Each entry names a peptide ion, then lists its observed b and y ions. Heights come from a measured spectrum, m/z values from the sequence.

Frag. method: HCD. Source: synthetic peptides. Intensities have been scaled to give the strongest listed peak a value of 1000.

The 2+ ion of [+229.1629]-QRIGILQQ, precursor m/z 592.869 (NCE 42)
147.0764 : 600 = y1; 275.1350 : 222 = y2; 342.7213 : 645 = b4^2; 358.2288 : 267 = b1; 399.2634 : 822 = b5^2; 414.2585 : 178 = y7^2; 455.8054 : 667 = b6^2; 514.3299 : 333 = b2;
519.8347 : 1000 = b7^2; 684.4354 : 311 = b4; 797.5195 : 533 = b5; 827.5098 : 222 = y7; 910.6036 : 378 = b6

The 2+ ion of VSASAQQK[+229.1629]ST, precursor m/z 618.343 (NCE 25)
187.1077 : 150 = b2; 258.1448 : 90 = b3; 345.1768 : 210 = b4; 410.7399 : 150 = y5^2; 416.2140 : 220 = b5; 446.2585 : 120 = y6^2; 489.7745 : 370 = y7^2; 515.2982 : 1000 = b8^2;
525.2931 : 640 = y8^2; 544.2725 : 210 = b6; 558.8141 : 330 = b9^2; 564.3555 : 820 = y3; 568.8091 : 400 = y9^2; 672.3311 : 200 = b7; 692.4140 : 810 = y4; 820.4726 : 990 = y5;
891.5097 : 480 = y6; 978.5417 : 380 = y7; 1049.5789 : 130 = y8

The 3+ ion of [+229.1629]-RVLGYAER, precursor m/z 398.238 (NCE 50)
175.1190 : 1000 = y1; 193.6393 : 420 = b1^2; 243.1735 : 40 = b2^2; 299.7155 : 30 = b3^2; 304.1616 : 110 = y2; 328.2263 : 110 = b4^2; 375.1987 : 210 = y3; 386.2713 : 120 = b1;
409.7579 : 10 = b5^2; 485.3397 : 20 = b2; 538.2620 : 50 = y4; 595.2834 : 150 = y5; 598.4238 : 30 = b3; 655.4453 : 70 = b4; 708.3675 : 50 = y6; 807.4359 : 20 = y7

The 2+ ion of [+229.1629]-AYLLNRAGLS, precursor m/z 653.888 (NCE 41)
106.0499 : 10 = y1; 219.1339 : 40 = y2; 301.2073 : 400 = b1; 464.2707 : 580 = b2; 480.7950 : 140 = b6^2; 503.2936 : 90 = y5; 516.3136 : 30 = b7^2; 544.8243 : 80 = b8^2;
577.3547 : 1000 = b3; 601.3664 : 50 = b9^2; 617.3365 : 90 = y6; 690.4388 : 550 = b4; 730.4206 : 140 = y7; 804.4817 : 270 = b5; 843.5047 : 160 = y8; 1006.5680 : 280 = y9;
1088.6414 : 70 = b8

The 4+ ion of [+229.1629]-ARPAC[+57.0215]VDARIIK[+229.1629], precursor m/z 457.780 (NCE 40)
229.1579 : 85 = b2^2; 301.2073 : 85 = b1; 313.2028 : 53 = b4^2; 376.2757 : 670 = y1; 379.7761 : 21 = y4^2; 393.2181 : 106 = b5^2; 409.5590 : 74 = b9^3; 415.2947 : 1000 = y5^2;
442.7523 : 53 = b6^2; 457.9375 : 53 = y10^3; 472.8082 : 96 = y6^2; 484.9484 : 21 = b11^3; 489.3598 : 362 = y2; 500.2658 : 787 = b7^2; 522.3423 : 53 = y7^2; 535.7844 : 117 = b8^2;
602.3577 : 74 = y8^2; 602.4438 : 160 = y3; 625.3983 : 21 = b4; 637.8762 : 64 = y9^2; 686.4026 : 85 = y10^2; 999.5243 : 32 = b7; 1070.5614 : 21 = b8

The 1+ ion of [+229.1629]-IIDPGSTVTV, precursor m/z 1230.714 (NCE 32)
343.2543 : 220 = b1; 456.3383 : 160 = b2; 571.3653 : 1000 = b3; 660.3563 : 80 = y7; 668.4180 : 20 = b4; 725.4395 : 40 = b5; 812.4716 : 50 = b6; 913.5192 : 70 = b7;
1012.5876 : 60 = b8; 1113.6353 : 30 = b9

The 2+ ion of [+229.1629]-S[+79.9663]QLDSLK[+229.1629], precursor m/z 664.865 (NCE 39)
376.2757 : 890 = y1; 397.1686 : 200 = b1; 489.3598 : 280 = y2; 576.3918 : 1000 = y3; 691.4188 : 370 = y4; 753.3381 : 100 = b4; 804.5028 : 200 = y5; 932.5614 : 110 = y6

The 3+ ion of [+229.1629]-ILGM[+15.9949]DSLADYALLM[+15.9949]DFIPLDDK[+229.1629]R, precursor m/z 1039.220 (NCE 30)
266.6920 : 1000 = y2^2; 324.2055 : 364 = y3^2; 343.2543 : 273 = b1; 456.3383 : 182 = b2; 486.7874 : 273 = y6^2; 532.3768 : 182 = y2; 616.8636 : 364 = y8^2; 775.4221 : 182 = b5;
972.5676 : 636 = y6; 978.0291 : 182 = y14^2; 1085.6516 : 91 = y7; 1161.6023 : 273 = b9; 1232.7201 : 91 = y8; 1347.7469 : 91 = y9; 1395.7028 : 182 = b11; 1508.7867 : 91 = b12